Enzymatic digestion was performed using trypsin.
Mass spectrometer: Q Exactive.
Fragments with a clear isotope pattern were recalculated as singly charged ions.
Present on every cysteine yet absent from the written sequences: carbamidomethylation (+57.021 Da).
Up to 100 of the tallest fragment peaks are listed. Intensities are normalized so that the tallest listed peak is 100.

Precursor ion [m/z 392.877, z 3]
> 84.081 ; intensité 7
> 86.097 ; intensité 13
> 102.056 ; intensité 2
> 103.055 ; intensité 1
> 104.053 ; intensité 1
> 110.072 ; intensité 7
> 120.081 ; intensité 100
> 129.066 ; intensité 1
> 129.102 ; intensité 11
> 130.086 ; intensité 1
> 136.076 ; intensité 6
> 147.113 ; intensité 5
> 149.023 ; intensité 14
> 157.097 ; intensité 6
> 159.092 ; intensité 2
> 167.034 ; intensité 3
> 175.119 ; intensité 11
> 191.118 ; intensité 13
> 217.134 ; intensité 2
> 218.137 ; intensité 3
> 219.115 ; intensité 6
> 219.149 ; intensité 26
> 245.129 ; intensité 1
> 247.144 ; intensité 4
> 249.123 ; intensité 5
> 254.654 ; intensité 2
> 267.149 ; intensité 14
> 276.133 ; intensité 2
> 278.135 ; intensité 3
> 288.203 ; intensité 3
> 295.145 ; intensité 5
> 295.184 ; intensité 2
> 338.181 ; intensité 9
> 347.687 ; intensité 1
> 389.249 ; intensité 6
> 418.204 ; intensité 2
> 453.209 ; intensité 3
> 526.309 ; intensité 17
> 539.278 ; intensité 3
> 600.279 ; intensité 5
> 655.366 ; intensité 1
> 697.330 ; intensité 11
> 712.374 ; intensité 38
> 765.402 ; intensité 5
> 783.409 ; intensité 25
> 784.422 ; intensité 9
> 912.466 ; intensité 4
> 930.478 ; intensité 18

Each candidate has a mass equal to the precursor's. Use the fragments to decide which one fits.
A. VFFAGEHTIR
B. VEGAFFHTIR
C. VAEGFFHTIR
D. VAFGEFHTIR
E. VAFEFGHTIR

Answer: A

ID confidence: 99%
Peak identities:
86.097 → imm. L/I
102.056 → imm. E
110.072 → imm. H
120.081 → imm. F
129.066 → internal AG
175.119 → y1
219.149 → a2
247.144 → b2
254.654 → y4-H2O²⁺
267.149 → internal FF-CO
276.133 → internal FAG
288.203 → y2
295.145 → internal FF
347.687 → y6-H2O²⁺
389.249 → y3
526.309 → y4
539.278 → y9²⁺
712.374 → y6
765.402 → y7-H2O
783.409 → y7
912.466 → y8-H2O
930.478 → y8